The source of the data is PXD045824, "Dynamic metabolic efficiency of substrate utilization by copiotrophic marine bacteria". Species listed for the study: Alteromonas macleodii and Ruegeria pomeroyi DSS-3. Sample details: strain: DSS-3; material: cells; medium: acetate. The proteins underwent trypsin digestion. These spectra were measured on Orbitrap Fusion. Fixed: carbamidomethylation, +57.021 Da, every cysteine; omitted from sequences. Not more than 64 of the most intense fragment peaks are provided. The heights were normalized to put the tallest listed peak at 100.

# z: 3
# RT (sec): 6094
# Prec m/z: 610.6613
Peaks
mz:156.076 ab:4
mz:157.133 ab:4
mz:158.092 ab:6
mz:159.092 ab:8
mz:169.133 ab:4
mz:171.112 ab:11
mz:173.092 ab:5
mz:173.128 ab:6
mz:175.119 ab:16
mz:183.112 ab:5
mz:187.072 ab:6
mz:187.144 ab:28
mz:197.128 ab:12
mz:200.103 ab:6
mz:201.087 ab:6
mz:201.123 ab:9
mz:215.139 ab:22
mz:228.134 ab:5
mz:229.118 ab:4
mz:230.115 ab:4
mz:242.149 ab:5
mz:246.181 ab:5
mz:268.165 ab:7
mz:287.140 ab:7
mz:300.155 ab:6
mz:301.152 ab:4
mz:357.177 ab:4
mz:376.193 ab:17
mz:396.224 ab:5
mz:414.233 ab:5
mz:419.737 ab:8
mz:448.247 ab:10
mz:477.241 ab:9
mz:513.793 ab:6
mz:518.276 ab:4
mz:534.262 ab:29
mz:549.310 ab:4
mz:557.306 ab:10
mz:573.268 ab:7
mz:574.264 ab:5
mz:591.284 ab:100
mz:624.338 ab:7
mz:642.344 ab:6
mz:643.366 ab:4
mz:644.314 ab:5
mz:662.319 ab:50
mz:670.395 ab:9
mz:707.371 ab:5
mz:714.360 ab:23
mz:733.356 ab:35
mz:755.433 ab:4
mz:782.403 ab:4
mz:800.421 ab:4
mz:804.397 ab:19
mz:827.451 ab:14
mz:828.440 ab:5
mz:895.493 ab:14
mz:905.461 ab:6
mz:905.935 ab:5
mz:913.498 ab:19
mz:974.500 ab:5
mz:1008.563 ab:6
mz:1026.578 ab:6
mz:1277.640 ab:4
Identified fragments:
158.092	y1-NH3
171.112	internal GL
173.092	internal TA
175.119	y1
187.144	a2
197.128	b2-H2O
200.103	internal AGA
201.123	internal LD-CO
215.139	b2
229.118	internal LD
230.115	internal TAG
242.149	internal GAL
268.165	b3-H2O
287.140	y7-H2O²⁺
300.155	internal ALD
301.152	internal TAGA
357.177	internal GALD
376.193	y4
396.224	b5-H2O
414.233	b5
477.241	y5
534.262	y6
573.268	y7-H2O
591.284	y7
624.338	b7-H2O
642.344	b7
644.314	y8-H2O
662.319	y8
733.356	y9
755.433	b8
804.397	y10
895.493	b10-H2O
913.498	b10
974.500	y12
1008.563	b11-H2O
1026.578	b11
ID: LTAGALDLTGLAAAGGTGSGR (almost certain)
PTMs: none
Calculated monoisotopic mass: 1828.9643 Da
Precursor mass error: -1.2 ppm
Matched intensity: 73%
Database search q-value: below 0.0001
From protein: AsmA family protein (SPO0945, Q5LUV7)
Protein positions: 322-342
Taxon: Ruegeria pomeroyi
Neutral mass: 1828.962 Da